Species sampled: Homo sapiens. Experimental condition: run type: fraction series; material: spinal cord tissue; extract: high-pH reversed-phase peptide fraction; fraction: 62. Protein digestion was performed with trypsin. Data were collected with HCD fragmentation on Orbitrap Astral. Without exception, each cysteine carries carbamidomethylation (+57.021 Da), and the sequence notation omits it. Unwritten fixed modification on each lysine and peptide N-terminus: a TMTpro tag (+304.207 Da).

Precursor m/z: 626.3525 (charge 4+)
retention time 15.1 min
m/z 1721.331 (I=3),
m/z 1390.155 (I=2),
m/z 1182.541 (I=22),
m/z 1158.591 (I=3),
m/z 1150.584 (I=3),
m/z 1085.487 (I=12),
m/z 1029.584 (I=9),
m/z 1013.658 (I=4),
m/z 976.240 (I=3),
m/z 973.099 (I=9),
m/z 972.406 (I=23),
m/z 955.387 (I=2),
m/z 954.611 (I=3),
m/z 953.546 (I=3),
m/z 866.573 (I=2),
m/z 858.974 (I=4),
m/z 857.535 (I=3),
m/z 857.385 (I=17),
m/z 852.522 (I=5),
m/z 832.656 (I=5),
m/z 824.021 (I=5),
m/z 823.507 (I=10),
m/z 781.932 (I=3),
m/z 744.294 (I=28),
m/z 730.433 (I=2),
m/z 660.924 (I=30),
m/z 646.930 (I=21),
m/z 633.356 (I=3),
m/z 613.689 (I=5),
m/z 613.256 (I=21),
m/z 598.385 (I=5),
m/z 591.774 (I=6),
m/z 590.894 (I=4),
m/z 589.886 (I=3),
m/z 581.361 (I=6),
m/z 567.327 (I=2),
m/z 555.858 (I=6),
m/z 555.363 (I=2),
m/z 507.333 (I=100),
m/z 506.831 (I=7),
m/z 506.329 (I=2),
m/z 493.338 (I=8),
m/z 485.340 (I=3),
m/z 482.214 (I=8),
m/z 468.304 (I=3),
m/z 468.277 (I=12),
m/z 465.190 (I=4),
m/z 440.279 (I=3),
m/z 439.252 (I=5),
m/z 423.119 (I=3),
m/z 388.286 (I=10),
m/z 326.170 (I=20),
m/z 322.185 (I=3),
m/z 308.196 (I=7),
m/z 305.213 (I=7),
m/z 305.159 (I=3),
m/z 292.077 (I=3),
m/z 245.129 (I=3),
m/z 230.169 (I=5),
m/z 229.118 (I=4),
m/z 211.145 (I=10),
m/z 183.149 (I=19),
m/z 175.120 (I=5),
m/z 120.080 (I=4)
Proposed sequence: YLKPPIPLDLMMCFR [confident, 99%]
Mods: only the fixed ones; Theoretical neutral mass: 2501.3858 Da; Backbone bonds with an ion: 13 of 14; Taxon: Homo sapiens; Precursor neutral mass: 2501.381 Da; Peptide ends: one end was not made by the enzyme; Order not fixed by the main ion series: P5-I6
Identified fragments:
m/z 1721.331 (I=3) ?,
m/z 1390.155 (I=2) ?,
m/z 1182.541 (I=22) y9,
m/z 1158.591 (I=3) ?,
m/z 1150.584 (I=3) ?,
m/z 1085.487 (I=12) y8,
m/z 1029.584 (I=9) ?,
m/z 1013.658 (I=4) b3,
m/z 976.240 (I=3) ?,
m/z 973.099 (I=9) ?,
m/z 972.406 (I=23) y7,
m/z 955.387 (I=2) ?,
m/z 954.611 (I=3) ?,
m/z 953.546 (I=3) ?,
m/z 866.573 (I=2) ?,
m/z 858.974 (I=4) ?,
m/z 857.535 (I=3) ?,
m/z 857.385 (I=17) y6,
m/z 852.522 (I=5) ?,
m/z 832.656 (I=5) ?,
m/z 824.021 (I=5) ?,
m/z 823.507 (I=10) b9 2+,
m/z 781.932 (I=3) ?,
m/z 744.294 (I=28) y5,
m/z 730.433 (I=2) ?,
m/z 660.924 (I=30) b6 2+,
m/z 646.930 (I=21) ?,
m/z 633.356 (I=3) int. PPIPLD,
m/z 613.689 (I=5) ?,
m/z 613.256 (I=21) y4,
m/z 598.385 (I=5) ?,
m/z 591.774 (I=6) y9 2+,
m/z 590.894 (I=4) ?,
m/z 589.886 (I=3) ?,
m/z 581.361 (I=6) b2,
m/z 567.327 (I=2) ?,
m/z 555.858 (I=6) b4 2+,
m/z 555.363 (I=2) ?,
m/z 507.333 (I=100) b3 2+,
m/z 506.831 (I=7) ?,
m/z 506.329 (I=2) ?,
m/z 493.338 (I=8) ?,
m/z 485.340 (I=3) ?,
m/z 482.214 (I=8) y3,
m/z 468.304 (I=3) ?,
m/z 468.277 (I=12) b1,
m/z 465.190 (I=4) y3-NH3,
m/z 440.279 (I=3) a1,
m/z 439.252 (I=5) int. IPLD,
m/z 423.119 (I=3) int. MMC,
m/z 388.286 (I=10) ?,
m/z 326.170 (I=20) int. PLD,
m/z 322.185 (I=3) y2,
m/z 308.196 (I=7) int. PPI,
m/z 305.213 (I=7) tag ion,
m/z 305.159 (I=3) y2-NH3,
m/z 292.077 (I=3) int. MC,
m/z 245.129 (I=3) int. LM,
m/z 230.169 (I=5) ?,
m/z 229.118 (I=4) int. LD,
m/z 211.145 (I=10) int. PI,
m/z 183.149 (I=19) int. PI-CO,
m/z 175.120 (I=5) y1,
m/z 120.080 (I=4) imm. F